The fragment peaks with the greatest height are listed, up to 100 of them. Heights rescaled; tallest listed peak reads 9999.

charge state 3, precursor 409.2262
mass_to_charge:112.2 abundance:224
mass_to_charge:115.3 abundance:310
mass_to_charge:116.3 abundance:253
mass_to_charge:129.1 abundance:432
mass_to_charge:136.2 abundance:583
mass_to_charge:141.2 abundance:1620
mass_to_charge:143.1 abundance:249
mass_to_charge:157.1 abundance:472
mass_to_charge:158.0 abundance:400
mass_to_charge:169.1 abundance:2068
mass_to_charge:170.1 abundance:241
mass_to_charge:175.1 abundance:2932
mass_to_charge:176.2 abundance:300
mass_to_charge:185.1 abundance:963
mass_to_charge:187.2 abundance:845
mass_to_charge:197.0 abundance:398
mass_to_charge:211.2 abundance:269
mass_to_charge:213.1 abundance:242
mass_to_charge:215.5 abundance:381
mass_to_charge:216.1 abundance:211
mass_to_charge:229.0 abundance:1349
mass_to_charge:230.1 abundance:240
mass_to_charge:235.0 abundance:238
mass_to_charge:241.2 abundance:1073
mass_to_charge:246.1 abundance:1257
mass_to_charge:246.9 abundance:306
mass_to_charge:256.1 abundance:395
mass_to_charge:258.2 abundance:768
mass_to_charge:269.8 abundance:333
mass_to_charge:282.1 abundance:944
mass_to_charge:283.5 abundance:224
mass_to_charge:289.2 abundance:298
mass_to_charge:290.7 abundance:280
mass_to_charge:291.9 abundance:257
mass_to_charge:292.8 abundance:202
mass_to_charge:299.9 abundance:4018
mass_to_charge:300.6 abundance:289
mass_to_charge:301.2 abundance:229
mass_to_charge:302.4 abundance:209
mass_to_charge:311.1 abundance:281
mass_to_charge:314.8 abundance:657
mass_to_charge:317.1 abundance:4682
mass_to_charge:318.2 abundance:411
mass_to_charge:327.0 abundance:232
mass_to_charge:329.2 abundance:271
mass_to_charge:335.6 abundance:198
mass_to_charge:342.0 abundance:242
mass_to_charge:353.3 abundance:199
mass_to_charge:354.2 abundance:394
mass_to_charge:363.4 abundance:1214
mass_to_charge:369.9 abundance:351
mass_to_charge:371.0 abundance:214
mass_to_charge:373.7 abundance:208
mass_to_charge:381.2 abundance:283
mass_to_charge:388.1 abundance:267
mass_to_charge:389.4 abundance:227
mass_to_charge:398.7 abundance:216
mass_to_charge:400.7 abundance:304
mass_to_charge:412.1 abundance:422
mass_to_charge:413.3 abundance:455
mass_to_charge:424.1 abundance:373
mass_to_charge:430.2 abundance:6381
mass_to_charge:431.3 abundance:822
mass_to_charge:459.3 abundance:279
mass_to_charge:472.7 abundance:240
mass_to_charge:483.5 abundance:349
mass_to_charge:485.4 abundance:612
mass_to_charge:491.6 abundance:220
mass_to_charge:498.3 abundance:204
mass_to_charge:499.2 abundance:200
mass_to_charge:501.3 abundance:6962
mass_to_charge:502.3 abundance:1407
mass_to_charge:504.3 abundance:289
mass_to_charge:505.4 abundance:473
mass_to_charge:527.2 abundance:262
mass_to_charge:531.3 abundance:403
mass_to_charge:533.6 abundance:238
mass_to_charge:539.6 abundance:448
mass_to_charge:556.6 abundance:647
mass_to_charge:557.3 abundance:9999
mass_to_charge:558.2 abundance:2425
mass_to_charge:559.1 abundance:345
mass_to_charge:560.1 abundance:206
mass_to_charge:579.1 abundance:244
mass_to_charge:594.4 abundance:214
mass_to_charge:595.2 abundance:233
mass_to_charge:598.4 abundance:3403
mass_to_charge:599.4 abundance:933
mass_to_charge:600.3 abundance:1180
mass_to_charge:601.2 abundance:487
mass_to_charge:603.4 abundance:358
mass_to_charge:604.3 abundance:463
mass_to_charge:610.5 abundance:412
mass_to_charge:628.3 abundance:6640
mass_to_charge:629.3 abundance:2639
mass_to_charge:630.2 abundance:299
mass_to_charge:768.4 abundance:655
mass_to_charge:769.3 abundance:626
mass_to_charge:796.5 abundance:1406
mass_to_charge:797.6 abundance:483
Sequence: TRPSDAPAIAAR, probability 99%
Molecular formula: C51H88N18O17
Theoretical neutral mass: 1224.6575 Da
Precursor error: -0.6 ppm
Matched intensity: 63%
Cleavages seen: 8 of 11
Measured neutral mass: 1224.657 Da
Order not fixed by the main ion series: T1-R2, P3-D5
Assigned peaks:
y1	175.1
y2	246.1
b2	258.2
y6^2+	299.9
y3	317.1
b7^2+	363.4
y4	430.2
y4 isotope	431.3
y5	501.3
y5 isotope	502.3
b5	557.3
b5 isotope	558.2
y6	598.4
y6 isotope	599.4
b6	628.3
b6 isotope	629.3
b8	796.5
b8 isotope	797.6

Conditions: Sample source (organism): Methylorubrum extorquens PA1. Sample details: strain: PA1; material: bacterial cells; setting: in planta (Arabidopsis thaliana phyllosphere). Digested with trypsin. Acquired on Orbitrap Fusion with HCD. MS2 resolution: low (0.5 m/z tolerance).